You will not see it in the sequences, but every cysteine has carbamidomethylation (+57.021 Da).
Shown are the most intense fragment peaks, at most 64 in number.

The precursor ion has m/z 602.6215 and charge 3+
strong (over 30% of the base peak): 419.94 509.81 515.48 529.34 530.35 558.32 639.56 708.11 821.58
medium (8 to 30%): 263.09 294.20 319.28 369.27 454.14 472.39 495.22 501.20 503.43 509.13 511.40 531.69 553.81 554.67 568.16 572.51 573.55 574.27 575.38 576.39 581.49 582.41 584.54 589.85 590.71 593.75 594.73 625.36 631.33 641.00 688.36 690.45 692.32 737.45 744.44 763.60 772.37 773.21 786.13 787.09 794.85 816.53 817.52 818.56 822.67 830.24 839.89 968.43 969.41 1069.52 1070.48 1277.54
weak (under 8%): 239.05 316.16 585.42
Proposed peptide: FDEHYFETHAPITAK [very strong, 99%]
Modifications: none
Molecular formula: C84H116N20O25
Precursor error: +0.3 ppm
Intensity explained: 47%
Cleavages seen: 8 of 14
Protein's organism: Thermaerobacillus caldiproteolyticus
Neutral mass: 1804.843 Da
Residues whose order the peaks leave open: F1-D2, H4-Y5, F6-E7, H9-A10, P11-I12, A14-K15
Identified fragments: 263.09 b2; 319.28 y3; 369.27 y7^2; 419.94 y8^2; 472.39 y12^3; 511.40 y5-18 or b4-18; 515.48 y13^3; 529.34 y5 or b4; 582.41 y6-18; 639.56 y11^2 or b10^2; 692.32 b5; 708.11 y12^2; 737.45 y7; 744.44 b12^2; 772.37 y13^2; 786.13 b13-18^2; 794.85 b13^2; 830.24 y14^2 or b14^2; 968.43 b7; 969.41 b7 iso1; 1069.52 b8; 1070.48 b8 iso1; 1277.54 b10

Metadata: The specimen is from Thermaerobacillus caldiproteolyticus. Sample conditions: strain: 1A02591; material: culture supernatant (secretome); medium: casein medium (0.3% casein, 0.2% yeast extract, artificial seawater, pH 7.5); time: 12 h growth at 55°C; extract: TCA/acetone precipitated proteins, trypsin digest; genome: JAEILW000000000. The protein sample was treated with trypsin for digestion. MS instrument: LTQ Orbitrap Elite | fragmentation: CID. Low-resolution MS/MS; allow 0.5 m/z on fragment masses.